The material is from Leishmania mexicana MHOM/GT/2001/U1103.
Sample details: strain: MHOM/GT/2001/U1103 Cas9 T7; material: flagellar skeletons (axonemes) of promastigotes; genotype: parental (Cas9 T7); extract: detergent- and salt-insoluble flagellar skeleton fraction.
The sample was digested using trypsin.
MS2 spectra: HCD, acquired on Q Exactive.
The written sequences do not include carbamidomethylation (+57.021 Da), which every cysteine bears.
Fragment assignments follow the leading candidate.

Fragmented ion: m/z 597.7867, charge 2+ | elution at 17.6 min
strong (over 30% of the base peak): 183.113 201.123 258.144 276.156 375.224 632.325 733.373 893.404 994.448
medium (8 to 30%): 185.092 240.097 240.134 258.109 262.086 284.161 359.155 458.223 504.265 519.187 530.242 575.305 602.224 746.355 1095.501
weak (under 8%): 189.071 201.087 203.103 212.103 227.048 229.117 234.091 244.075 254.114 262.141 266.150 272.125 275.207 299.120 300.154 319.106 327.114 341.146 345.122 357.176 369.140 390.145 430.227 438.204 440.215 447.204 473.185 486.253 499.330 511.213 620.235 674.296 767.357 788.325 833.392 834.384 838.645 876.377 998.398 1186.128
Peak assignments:
* 276.156 = y2
* 375.224 = y3
* 504.265 = y4
* 575.305 = y5
* 632.325 = y6
* 733.373 = y7
* 893.404 = y8
* 447.204 = y8 2+
* 994.448 = y9
* 1095.501 = y10
* 201.123 = b2
* 258.144 = y2-H2O
* 486.253 = y4-H2O
* 876.377 = y8-NH3
* 438.204 = y8-H2O 2+
* 183.113 = b2-H2O
* 284.161 = b3-H2O
* 185.092 = int. TT-H2O
* 201.087 = int. AE
* 203.103 = int. TT
* 229.117 = int. EV
* 234.091 = int. TC-CO
* 240.097 = int. GAE-H2O
* 244.075 = int. TC-H2O
* 258.109 = int. GAE
* 262.086 = int. TC
* 300.154 = int. AEV
* 319.106 = int. CTG
* 357.176 = int. GAEV
* 359.155 = int. TGAE
* 390.145 = int. CTGA
Rank 1: VTTCTGAEVEK, probability 0.99
Molecular formula: C48H83N13O20S | Mass error: -0.8 ppm | Share of listed intensity explained: 76% | Backbone bonds with an ion: 9 of 10 | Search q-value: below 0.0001 | Protein: Kinesin (LMXM_34_2090, E9B687)